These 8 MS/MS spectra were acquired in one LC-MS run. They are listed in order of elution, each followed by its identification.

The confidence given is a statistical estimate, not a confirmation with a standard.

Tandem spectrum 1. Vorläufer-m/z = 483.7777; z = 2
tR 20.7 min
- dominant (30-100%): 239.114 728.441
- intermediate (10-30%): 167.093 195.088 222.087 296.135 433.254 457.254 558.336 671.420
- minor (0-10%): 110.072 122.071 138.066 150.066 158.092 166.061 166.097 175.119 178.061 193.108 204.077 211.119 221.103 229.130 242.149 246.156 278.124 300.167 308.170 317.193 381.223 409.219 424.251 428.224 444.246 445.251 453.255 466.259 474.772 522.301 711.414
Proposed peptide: THGLLQAAR [0.99]
Modifications: none | Elemental formula: C41H71N15O12 | Calculated mass: 965.5407 Da | Precursor mass error: +0.2 ppm | Bonds covered: 8 of 8
Interpreted peaks: 110.072 -> immonium H, 158.092 -> y(1)-NH3, 167.093 -> internal HG-CO, 175.119 -> y(1), 195.088 -> internal HG, 211.119 -> a(2), 221.103 -> b(2)-H2O, 229.130 -> y(2)-NH3, 239.114 -> b(2), 242.149 -> internal LQ, 246.156 -> y(2), 278.124 -> b(3)-H2O, 296.135 -> b(3), 300.167 -> y(3)-NH3, 308.170 -> internal HGL, 317.193 -> y(3), 381.223 -> a(4), 409.219 -> b(4), 428.224 -> y(4)-NH3, 433.254 -> y(8)++, 445.251 -> y(4), 474.772 -> p-H2O++, 522.301 -> b(5), 558.336 -> y(5), 671.420 -> y(6), 711.414 -> y(7)-NH3, 728.441 -> y(7)

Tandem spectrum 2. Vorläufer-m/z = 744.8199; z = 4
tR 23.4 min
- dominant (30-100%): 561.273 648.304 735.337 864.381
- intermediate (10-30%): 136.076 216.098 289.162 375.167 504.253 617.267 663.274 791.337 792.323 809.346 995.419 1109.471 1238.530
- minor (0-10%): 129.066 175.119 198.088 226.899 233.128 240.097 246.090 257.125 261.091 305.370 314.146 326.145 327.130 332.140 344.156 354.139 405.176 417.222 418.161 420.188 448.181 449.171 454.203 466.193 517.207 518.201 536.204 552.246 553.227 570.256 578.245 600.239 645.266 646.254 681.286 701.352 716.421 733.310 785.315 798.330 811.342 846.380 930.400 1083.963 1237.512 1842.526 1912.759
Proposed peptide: QSSYSQQPYNNQGQQQNMESSGSQGGR at M+1 [0.85]
Modifications: none | Elemental formula: C117H179N41O49S | Calculated mass: 2974.2496 Da | Bonds covered: 16 of 26 | Taxon: Homo sapiens
Interpreted peaks: 136.076 -> immonium Y, 175.119 -> y(1), 198.088 -> b(2)-H2O, 216.098 -> b(2), 246.090 -> internal NM, 257.125 -> internal QQ, 261.091 -> internal ME, 289.162 -> y(3), 314.146 -> internal QGQ, 326.145 -> internal SQQ-H2O, 344.156 -> internal SQQ, 375.167 -> internal PYN, 417.222 -> y(4), 448.181 -> b(4)-H2O, 449.171 -> b(4)-NH3, 466.193 -> b(4), 504.253 -> y(5), 536.204 -> b(5)-NH3, 553.227 -> b(5), 561.273 -> y(6), 617.267 -> internal PYNNQ, 648.304 -> y(7), 663.274 -> b(6)-H2O, 681.286 -> b(6), 735.337 -> y(8), 791.337 -> b(7)-H2O, 792.323 -> b(7)-NH3, 809.346 -> b(7), 864.381 -> y(9), 995.419 -> y(10), 1083.963 -> y(20)++, 1109.471 -> y(11), 1237.512 -> y(12)

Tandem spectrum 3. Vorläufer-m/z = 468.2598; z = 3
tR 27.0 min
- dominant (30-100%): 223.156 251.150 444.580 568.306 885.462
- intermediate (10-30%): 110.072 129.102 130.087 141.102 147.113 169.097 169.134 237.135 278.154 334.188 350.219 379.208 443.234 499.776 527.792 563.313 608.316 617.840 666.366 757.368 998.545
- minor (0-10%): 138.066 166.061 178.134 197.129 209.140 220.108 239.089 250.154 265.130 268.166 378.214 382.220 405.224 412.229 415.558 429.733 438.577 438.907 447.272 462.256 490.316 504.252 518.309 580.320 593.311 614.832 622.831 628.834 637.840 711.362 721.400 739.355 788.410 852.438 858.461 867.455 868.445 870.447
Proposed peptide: APVHLPQRPEMK [0.99]
Modifications: none | Elemental formula: C62H103N19O16S | Calculated mass: 1401.7551 Da | Precursor mass error: +1.8 ppm | Bonds covered: 9 of 11 | Taxon: Homo sapiens
Interpreted peaks: 110.072 -> immonium H, 129.102 -> y(1)-H2O, 130.087 -> y(1)-NH3, 141.102 -> a(2), 147.113 -> y(1), 169.097 -> b(2), 169.134 -> internal PV-CO, 197.129 -> internal PV, 209.140 -> internal VH-CO, 223.156 -> internal HL-CO, 237.135 -> internal VH, 250.154 -> b(3)-H2O, 251.150 -> internal HL, 268.166 -> b(3), 278.154 -> y(2), 334.188 -> internal PVH, 350.219 -> internal VHL, 379.208 -> y(9)+++, 382.220 -> internal PQR, 405.224 -> b(4), 412.229 -> y(10)+++, 443.234 -> y(7)++, 444.580 -> y(11)+++, 447.272 -> internal PVHL, 462.256 -> p-H2O+++, 490.316 -> a(5), 499.776 -> y(8)++, 504.252 -> y(4), 518.309 -> b(5), 563.313 -> b(10)++, 568.306 -> y(9)++, 608.316 -> internal PQRPE, 617.840 -> y(10)++, 628.834 -> b(11)++, 666.366 -> y(11)++, 739.355 -> internal PQRPEM, 788.410 -> y(6), 867.455 -> y(7)-H2O, 885.462 -> y(7), 998.545 -> y(8)

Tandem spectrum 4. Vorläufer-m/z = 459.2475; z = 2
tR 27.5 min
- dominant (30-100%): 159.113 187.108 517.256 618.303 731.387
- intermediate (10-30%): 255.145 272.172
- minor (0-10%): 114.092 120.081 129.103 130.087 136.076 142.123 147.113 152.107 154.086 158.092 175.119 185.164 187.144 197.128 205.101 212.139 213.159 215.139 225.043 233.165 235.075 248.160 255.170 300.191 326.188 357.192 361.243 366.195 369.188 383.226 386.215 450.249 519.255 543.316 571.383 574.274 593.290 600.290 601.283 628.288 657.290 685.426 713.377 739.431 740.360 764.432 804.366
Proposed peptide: SVLTMNPR [0.99]
Modifications: none | Elemental formula: C38H68N12O12S | Calculated mass: 916.4800 Da | Precursor mass error: +0.4 ppm | Bonds covered: 6 of 7
Interpreted peaks: 158.092 -> y(1)-NH3, 159.113 -> a(2), 175.119 -> y(1), 185.164 -> internal VL-CO, 187.108 -> b(2), 187.144 -> internal LT-CO, 197.128 -> internal LT-H2O, 213.159 -> internal VL, 215.139 -> internal LT, 255.145 -> y(2)-NH3, 272.172 -> y(2), 300.191 -> b(3), 357.192 -> y(6)-H2O++, 366.195 -> y(6)++, 369.188 -> y(3)-NH3, 383.226 -> b(4)-H2O, 386.215 -> y(3), 517.256 -> y(4), 600.290 -> y(5)-H2O, 618.303 -> y(5), 713.377 -> y(6)-H2O, 731.387 -> y(6)

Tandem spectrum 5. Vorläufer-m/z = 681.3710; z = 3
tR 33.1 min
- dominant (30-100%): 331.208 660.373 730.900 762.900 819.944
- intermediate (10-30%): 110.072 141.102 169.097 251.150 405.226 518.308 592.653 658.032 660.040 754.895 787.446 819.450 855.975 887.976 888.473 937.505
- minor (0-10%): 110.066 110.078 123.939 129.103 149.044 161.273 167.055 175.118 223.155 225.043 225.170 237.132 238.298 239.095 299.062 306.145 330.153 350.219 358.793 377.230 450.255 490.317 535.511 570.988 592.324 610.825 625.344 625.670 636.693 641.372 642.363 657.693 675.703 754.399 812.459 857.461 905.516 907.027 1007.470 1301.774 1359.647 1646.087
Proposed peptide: APVHLPQRPEM(ox)KPVDVGR [0.90]
Modifications: oxidation on M11 | Elemental formula: C89H148N28O25S | Calculated mass: 2041.0891 Da | Precursor mass error: +1.0 ppm | Bonds covered: 9 of 17 | Taxon: Homo sapiens
Interpreted peaks: 110.072 -> immonium H, 141.102 -> a(2), 169.097 -> b(2), 175.118 -> y(1), 223.155 -> internal HL-CO, 237.132 -> internal VH, 251.150 -> internal HL, 331.208 -> y(3), 350.219 -> internal VHL, 377.230 -> a(4), 405.226 -> b(4), 450.255 -> b(8)++, 490.317 -> a(5), 518.308 -> b(5), 625.344 -> y(16)+++, 642.363 -> y(6), 657.693 -> y(17)+++, 660.040 -> p-CH4SO+++, 660.373 -> p-CH4SO+++ M+1, 675.703 -> p-NH3+++, 730.900 -> y(13)-CH4SO++, 754.399 -> y(13)-NH3++, 762.900 -> y(13)++, 787.446 -> y(14)-CH4SO++, 819.450 -> y(14)++, 819.944 -> y(14)++ M+1, 855.975 -> y(15)-CH4SO++, 887.976 -> y(15)++, 888.473 -> y(15)++ M+1, 937.505 -> y(16)++

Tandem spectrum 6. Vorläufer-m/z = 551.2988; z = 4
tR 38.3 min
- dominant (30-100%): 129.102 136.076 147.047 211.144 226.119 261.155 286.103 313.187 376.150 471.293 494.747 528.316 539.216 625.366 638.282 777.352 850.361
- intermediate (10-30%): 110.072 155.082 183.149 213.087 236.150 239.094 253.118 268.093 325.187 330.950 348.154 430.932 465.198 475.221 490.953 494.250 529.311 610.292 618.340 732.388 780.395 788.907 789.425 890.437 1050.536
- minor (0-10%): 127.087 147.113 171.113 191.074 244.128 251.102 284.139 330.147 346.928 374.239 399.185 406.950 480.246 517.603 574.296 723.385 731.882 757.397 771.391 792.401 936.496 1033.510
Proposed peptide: (carb)-ENLKPWKPQVEANPGPLNK [0.90]
Modifications: carbamylation on the N-terminus | Elemental formula: C99H156N28O29 | Calculated mass: 2201.1593 Da | Precursor mass error: +3.1 ppm | Bonds covered: 8 of 18
Interpreted peaks: 129.102 -> y(1)-H2O, 147.113 -> y(1), 236.150 -> y(4)++, 244.128 -> y(2)-NH3, 261.155 -> y(2), 313.187 -> y(6)++, 325.187 -> internal PQV, 374.239 -> y(3), 471.293 -> y(4), 528.316 -> y(5), 574.296 -> b(9)-NH3++, 625.366 -> y(6), 723.385 -> b(12)-H2O++, 732.388 -> b(12)++, 780.395 -> b(13)-H2O++, 789.425 -> y(14)++

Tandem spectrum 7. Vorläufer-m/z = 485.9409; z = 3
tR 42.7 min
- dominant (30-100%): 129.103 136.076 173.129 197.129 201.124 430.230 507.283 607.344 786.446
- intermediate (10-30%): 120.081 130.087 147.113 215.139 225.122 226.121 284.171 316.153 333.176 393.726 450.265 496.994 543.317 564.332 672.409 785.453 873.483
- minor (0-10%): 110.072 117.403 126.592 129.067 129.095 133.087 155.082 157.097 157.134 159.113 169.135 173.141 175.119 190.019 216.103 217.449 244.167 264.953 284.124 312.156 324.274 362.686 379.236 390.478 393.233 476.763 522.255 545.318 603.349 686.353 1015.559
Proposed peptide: Q(deam)LSLDINKLPGEK [0.98]
Modifications: deamidation on Q1 | Elemental formula: C64H110N16O22 | Calculated mass: 1454.7981 Da | Precursor mass error: +1.9 ppm | Bonds covered: 7 of 12
Interpreted peaks: 129.103 -> y(1)-H2O, 130.087 -> y(1)-NH3, 147.113 -> y(1), 215.139 -> a(2), 225.122 -> b(2)-H2O, 284.124 -> internal PGE, 312.156 -> b(3)-H2O, 316.153 -> y(3)-NH3, 333.176 -> y(3), 393.233 -> y(7)++, 430.230 -> y(4), 507.283 -> y(9)++, 543.317 -> y(5), 607.344 -> y(11)++, 785.453 -> y(7)

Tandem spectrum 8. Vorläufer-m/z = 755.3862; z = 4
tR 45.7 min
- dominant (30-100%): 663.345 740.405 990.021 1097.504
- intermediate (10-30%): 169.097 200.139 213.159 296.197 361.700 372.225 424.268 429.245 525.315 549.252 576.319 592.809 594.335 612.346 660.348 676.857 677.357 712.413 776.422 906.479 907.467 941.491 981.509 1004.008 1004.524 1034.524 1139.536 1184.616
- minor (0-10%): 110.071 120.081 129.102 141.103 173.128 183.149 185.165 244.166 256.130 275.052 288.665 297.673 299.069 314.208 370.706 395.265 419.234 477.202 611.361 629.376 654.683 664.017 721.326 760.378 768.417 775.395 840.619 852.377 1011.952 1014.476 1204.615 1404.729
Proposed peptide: (carb)-RPAVTSQPC(cam)PPAATHSLGLGSNLSFGPGAK [0.90]
Modifications: carbamylation on the N-terminus and carbamidomethylation on C9 | Elemental formula: C130H208N40O41S | Calculated mass: 3017.5141 Da | Precursor mass error: +0.5 ppm | Bonds covered: 10 of 29
Interpreted peaks: 110.071 -> immonium H, 120.081 -> immonium F, 129.102 -> y(1)-H2O, 200.139 -> y(2)-H2O, 288.665 -> y(6)++, 372.225 -> y(4), 429.245 -> y(5), 576.319 -> y(6), 660.348 -> y(21)+++, 663.345 -> y(7), 776.422 -> y(8), 941.491 -> y(20)++, 981.509 -> y(21)-NH3++, 990.021 -> y(21)++, 1034.524 -> y(11), 1204.615 -> y(13), 1404.729 -> y(15)

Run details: Taxonomy: Homo sapiens. Peptides were generated by digestion with trypsin. Dissociation method: HCD.